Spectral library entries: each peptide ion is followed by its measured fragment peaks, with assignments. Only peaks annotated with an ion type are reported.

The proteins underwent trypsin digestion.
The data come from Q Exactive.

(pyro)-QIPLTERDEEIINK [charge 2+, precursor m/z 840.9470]
> 129.103 [59] = y1-H2O
> 130.087 [15] = y1-NH3
> 147.113 [21] = y1
> 183.150 [7] = int(IP-CO)
> 197.129 [9] = a2
> 211.144 [4] = int(IP)
> 228.134 [3] = int(IN)
> 243.146 [2] = y2-H2O
> 244.130 [20] = y2-NH3
> 261.156 [56] = y2
> 294.186 [3] = a3
> 312.192 [4] = int(PLT)
> 322.179 [4] = b3
> 374.240 [13] = y3
> 936.477 [4] = b8
> 1065.517 [10] = b9
> 1166.564 [17] = a10
> 1194.573 [100] = b10
> 1307.649 [47] = b11
> 1420.727 [9] = b12
Estimated probability: 99%

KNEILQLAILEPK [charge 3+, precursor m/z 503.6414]
> 101.070 [30] = imm Q
> 102.055 [5] = imm E
> 129.103 [46] = y1-H2O
> 130.086 [12] = y1-NH3
> 147.113 [28] = y1
> 157.134 [20] = int(LA-CO)
> 185.129 [15] = int(LA)
> 199.180 [6] = int(IL-CO)
> 214.154 [2] = int(LQ-CO)
> 226.119 [6] = b2-NH3
> 226.156 [20] = y2-H2O
> 227.176 [4] = int(IL)
> 242.149 [9] = int(LQ)
> 243.137 [10] = b4++
> 244.093 [7] = int(NE)
> 244.166 [100] = y2
> 298.214 [13] = int(LAI)
> 339.167 [3] = int(NEI-H2O)
> 354.176 [3] = b3-H2O
> 355.199 [23] = y3-H2O
> 357.176 [7] = int(NEI)
> 372.188 [7] = b3
> 373.207 [3] = y3
> 427.256 [4] = int(AILE)
> 457.278 [5] = a4
> 467.260 [4] = b4-H2O
> 468.246 [11] = b4-NH3
> 485.274 [26] = b4
> 486.293 [18] = y4
> 570.360 [5] = a5
> 581.333 [3] = b5-NH3
> 598.355 [13] = b5
> 599.377 [22] = y5
> 670.414 [16] = y6
> 709.386 [3] = b6-NH3
> 726.414 [9] = b6
> 783.491 [3] = y7
Estimated probability: 99%

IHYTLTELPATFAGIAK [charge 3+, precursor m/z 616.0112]
> 102.056 [24] = imm E
> 110.072 [53] = imm H
> 120.082 [50] = imm F
> 129.103 [39] = y1-H2O
> 130.086 [20] = y1-NH3
> 136.076 [24] = imm Y
> 141.103 [36] = int(PA-CO)
> 143.118 [8] = int(GI-CO)
> 147.114 [27] = y1
> 157.133 [3] = int(IA-CO)
> 169.098 [40] = int(PA)
> 171.113 [7] = int(GI)
> 173.093 [3] = int(AT)
> 185.129 [5] = int(IA)
> 187.145 [6] = int(TL-CO)
> 197.129 [4] = int(TL-H2O)
> 200.139 [4] = y2-H2O
> 201.125 [6] = y2-NH3
> 215.141 [10] = int(TL)
> 218.151 [24] = y2
> 219.114 [3] = int(FA)
> 221.129 [5] = int(TF-CO)
> 223.156 [5] = a2
> 231.115 [4] = int(TF-H2O)
> 237.124 [3] = int(YT-CO)
> 242.149 [4] = int(AGI)
> 249.124 [17] = int(TF)
> 251.151 [78] = b2
> 252.134 [12] = int(PAT-H2O)
> 265.120 [4] = int(YT)
> 270.146 [27] = int(PAT)
> 273.136 [10] = int(HY-CO)
> 276.135 [8] = int(FAG)
> 301.131 [24] = int(HY)
> 344.182 [5] = int(LTE)
> 377.180 [8] = int(TFAG)
> 388.258 [25] = y4
> 389.219 [8] = int(FAGI)
> 402.178 [5] = int(HYT)
> 414.215 [50] = b3
> 417.214 [4] = int(PATF)
> 429.245 [5] = y9-H2O++
> 459.293 [24] = y5
> 497.252 [22] = b4-H2O
> 515.262 [23] = b4
> 545.273 [16] = int(PATFAG)
> 606.362 [31] = y6
> 628.340 [11] = b5
> 707.410 [49] = y7
> 711.378 [31] = b6-H2O
> 778.443 [29] = y8
> 840.422 [26] = b7-H2O
> 858.435 [31] = b7
> 875.498 [100] = y9
Estimated probability: 99%